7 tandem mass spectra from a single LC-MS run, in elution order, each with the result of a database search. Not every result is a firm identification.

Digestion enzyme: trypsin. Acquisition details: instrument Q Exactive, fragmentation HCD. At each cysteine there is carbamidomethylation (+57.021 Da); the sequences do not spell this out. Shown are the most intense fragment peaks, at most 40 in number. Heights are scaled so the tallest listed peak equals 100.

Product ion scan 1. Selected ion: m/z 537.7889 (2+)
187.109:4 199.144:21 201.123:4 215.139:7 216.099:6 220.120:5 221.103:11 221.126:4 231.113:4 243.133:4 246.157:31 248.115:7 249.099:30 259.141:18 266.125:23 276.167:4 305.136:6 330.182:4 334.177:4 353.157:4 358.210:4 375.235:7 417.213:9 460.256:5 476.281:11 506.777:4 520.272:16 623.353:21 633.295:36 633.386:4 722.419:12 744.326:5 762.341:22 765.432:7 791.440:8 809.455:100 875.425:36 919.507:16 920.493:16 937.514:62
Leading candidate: HQSVFTVTR
Est. probability: 99%
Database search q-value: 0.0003
What each peak is: {"809.46": "y7", "937.51": "y8", "249.10": "b2-NH3", "266.13": "b2", "623.35": "y5", "259.14": "y2-NH3", "920.49": "y8-NH3", "919.51": "y8-H2O", "722.42": "y6", "476.28": "y4", "791.44": "y7-H2O", "248.12": "b2-H2O", "375.24": "y3", "216.10": "int. QS", "460.26": "y8-H2O 2+", "276.17": "y2", "187.11": "int. SV", "353.16": "b3", "358.21": "y3-NH3", "201.12": "int. TV", "334.18": "int. SVF"}

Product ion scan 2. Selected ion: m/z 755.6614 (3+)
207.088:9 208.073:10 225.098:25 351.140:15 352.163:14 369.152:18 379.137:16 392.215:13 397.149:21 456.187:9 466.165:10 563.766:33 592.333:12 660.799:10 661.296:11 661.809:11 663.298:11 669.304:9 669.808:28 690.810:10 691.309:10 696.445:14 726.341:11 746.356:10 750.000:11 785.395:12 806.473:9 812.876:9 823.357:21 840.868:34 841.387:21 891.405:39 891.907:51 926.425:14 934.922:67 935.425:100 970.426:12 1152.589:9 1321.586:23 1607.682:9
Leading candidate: DGSHSTGDGIPDRFSGSSSGADR
Est. probability: 90%
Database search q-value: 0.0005
What each peak is: {"935.43": "y19 2+ M+1", "934.92": "y19 2+", "891.91": "y18 2+ M+1", "891.41": "y18 2+", "840.87": "y17 2+", "563.77": "y11 2+", "669.81": "y13 2+", "225.10": "int. SH", "1321.59": "y13-NH3", "397.15": "b4", "823.36": "y9", "369.15": "a4", "379.14": "b8 2+", "926.43": "y19-NH3 2+", "970.43": "y10", "726.34": "y14 2+", "661.30": "y7-H2O", "750.00": "p-NH3 3+", "466.17": "b5-H2O", "660.80": "y13-H2O 2+", "746.36": "y15-NH3 2+", "207.09": "int. SH-H2O", "669.30": "y20 3+"}

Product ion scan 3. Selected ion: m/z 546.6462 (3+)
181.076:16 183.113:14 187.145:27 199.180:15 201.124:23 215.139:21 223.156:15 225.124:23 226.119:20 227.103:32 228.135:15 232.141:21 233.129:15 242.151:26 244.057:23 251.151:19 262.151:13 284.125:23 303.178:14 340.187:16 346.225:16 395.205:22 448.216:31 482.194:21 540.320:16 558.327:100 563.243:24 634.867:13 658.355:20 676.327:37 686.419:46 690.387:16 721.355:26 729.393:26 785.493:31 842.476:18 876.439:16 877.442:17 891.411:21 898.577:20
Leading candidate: LQQSGPELVKPGASVK
Est. probability: 90%
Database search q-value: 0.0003
What each peak is: {"558.33": "y6", "686.42": "y7", "785.49": "y8", "242.15": "b2", "284.13": "int. GPE", "225.12": "b2-NH3", "226.12": "int. PGA", "898.58": "y9", "540.32": "y6-H2O", "340.19": "int. PEL", "690.39": "y14-NH3 2+", "634.87": "y13 2+"}

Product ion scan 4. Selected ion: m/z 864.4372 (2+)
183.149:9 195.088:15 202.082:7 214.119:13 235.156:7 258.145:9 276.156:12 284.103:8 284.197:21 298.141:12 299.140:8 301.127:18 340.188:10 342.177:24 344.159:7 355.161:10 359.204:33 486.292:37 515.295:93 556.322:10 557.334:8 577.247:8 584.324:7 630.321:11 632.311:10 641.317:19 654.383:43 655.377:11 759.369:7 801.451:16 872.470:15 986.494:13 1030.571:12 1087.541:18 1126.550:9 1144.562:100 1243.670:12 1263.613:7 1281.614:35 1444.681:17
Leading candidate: GLIYHGTNLEDGVPSR
Est. probability: 99%
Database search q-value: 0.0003
What each peak is: {"1144.56": "y11", "515.30": "y5", "1281.61": "y12", "359.20": "y3", "342.18": "y3-NH3", "284.20": "b3", "641.32": "y12 2+", "1087.54": "y10", "1444.68": "y13", "195.09": "int. HG", "986.49": "y9", "630.32": "y6", "632.31": "y12-H2O 2+", "556.32": "a5", "1126.55": "y11-H2O", "759.37": "y7", "1263.61": "y12-H2O", "584.32": "b5"}

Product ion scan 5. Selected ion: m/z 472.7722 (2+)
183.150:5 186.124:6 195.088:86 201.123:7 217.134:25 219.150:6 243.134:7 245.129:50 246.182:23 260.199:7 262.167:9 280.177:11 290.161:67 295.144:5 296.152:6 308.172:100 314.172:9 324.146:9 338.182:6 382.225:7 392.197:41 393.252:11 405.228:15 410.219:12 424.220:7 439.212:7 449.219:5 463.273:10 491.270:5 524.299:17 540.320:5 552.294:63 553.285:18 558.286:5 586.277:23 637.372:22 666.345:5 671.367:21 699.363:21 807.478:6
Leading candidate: HGIPFFVK
Est. probability: 99%
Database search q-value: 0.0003
What each peak is: {"308.17": "b3", "195.09": "b2", "290.16": "b3-H2O", "552.29": "b5", "245.13": "int. PF", "392.20": "int. PFF", "217.13": "int. PF-CO", "246.18": "y2", "637.37": "y5", "671.37": "a6", "699.36": "b6", "524.30": "a5", "405.23": "b4", "280.18": "a3", "393.25": "y3", "807.48": "y7", "295.14": "int. FF", "540.32": "y4"}

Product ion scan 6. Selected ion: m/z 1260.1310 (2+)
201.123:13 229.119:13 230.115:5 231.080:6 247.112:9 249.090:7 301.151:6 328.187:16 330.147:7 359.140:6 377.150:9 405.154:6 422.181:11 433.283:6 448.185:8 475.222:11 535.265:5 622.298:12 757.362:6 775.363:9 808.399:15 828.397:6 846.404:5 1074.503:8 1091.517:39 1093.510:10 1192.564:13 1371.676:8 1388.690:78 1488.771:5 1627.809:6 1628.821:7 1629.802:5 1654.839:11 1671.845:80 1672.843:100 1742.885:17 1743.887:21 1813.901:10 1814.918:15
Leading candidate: DIVMTQTAPSALVTPGESVSISCR
Est. probability: 90%
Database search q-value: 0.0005
What each peak is: {"1091.52": "y10", "328.19": "b3", "1814.92": "y18-H2O M+1", "808.40": "y7", "201.12": "a2", "229.12": "b2", "1192.56": "y11", "622.30": "y5", "422.18": "y3", "1813.90": "y18-H2O", "448.19": "int. SISC", "301.15": "int. QTA", "405.15": "y3-NH3", "535.27": "y4"}

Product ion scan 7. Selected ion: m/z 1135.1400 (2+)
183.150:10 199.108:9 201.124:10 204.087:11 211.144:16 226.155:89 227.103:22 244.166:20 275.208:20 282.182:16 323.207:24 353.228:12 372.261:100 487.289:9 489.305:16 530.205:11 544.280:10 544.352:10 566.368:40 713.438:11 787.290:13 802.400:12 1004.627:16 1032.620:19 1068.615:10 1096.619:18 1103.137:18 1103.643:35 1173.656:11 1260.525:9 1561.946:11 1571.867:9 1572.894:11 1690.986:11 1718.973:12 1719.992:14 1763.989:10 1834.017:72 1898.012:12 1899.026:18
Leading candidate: M(ox)LRPLNELLPLAYIEDPKK
Est. probability: 60%
What each peak is: {"372.26": "y3", "1834.02": "b16-CH4SO", "1103.64": "p-CH4SO 2+ M+1", "275.21": "y2", "1032.62": "b9-CH4SO", "1899.03": "b16 M+1", "1103.14": "p-CH4SO 2+", "1096.62": "b9", "282.18": "int. PLA", "1898.01": "b16", "353.23": "b3-CH4SO", "1173.66": "y10", "487.29": "y4"}